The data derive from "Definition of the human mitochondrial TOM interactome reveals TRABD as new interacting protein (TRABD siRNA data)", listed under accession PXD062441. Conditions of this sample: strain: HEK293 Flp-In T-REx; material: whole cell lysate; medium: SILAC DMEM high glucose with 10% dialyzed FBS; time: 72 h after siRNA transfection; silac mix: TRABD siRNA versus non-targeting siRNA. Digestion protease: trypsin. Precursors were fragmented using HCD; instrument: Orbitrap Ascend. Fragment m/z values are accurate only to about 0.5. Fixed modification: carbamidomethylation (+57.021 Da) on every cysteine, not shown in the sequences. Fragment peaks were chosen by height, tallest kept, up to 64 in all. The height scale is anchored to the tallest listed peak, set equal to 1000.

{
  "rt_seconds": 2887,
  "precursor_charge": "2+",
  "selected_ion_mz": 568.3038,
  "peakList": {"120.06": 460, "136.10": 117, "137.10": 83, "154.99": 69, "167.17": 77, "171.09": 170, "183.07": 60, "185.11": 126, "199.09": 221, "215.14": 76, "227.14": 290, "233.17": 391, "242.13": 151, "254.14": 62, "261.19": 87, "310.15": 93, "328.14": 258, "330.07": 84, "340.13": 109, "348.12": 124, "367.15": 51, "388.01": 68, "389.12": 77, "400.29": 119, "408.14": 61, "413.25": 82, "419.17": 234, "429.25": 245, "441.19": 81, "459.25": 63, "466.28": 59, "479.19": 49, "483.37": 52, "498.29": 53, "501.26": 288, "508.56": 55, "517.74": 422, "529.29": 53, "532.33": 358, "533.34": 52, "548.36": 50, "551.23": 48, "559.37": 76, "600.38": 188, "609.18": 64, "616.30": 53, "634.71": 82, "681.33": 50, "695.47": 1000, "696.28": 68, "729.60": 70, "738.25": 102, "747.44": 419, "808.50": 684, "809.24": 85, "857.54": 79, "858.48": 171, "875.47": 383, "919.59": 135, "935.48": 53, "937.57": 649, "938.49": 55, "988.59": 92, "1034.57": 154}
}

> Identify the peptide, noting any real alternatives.
TPEIYLAYR(+10), firm, 99%

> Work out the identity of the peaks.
{"y1+": 185.11, "y2+": 348.12, "y3+": 419.17, "y4+": 532.33, "y5+": 695.47, "y6+": 808.50, "y7+": 937.57, "y8+": 1034.57, "y8++": 517.74, "b2+": 199.09, "b3+": 328.14, "b4+": 441.19, "y1-H2O+": 167.17, "y7-H2O+": 919.59, "b3-H2O+": 310.15, "a2+": 171.09, "a4+": 413.25, "precursor-H2O++": 559.37, "Imm-Y": 136.10, "y4+ 13C": 533.34, "y5+ 13C": 696.28, "y7+ 13C": 938.49}

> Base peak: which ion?
m/z 695.47, ion y5+, the last 5 residues (YLAYR), charge 1+.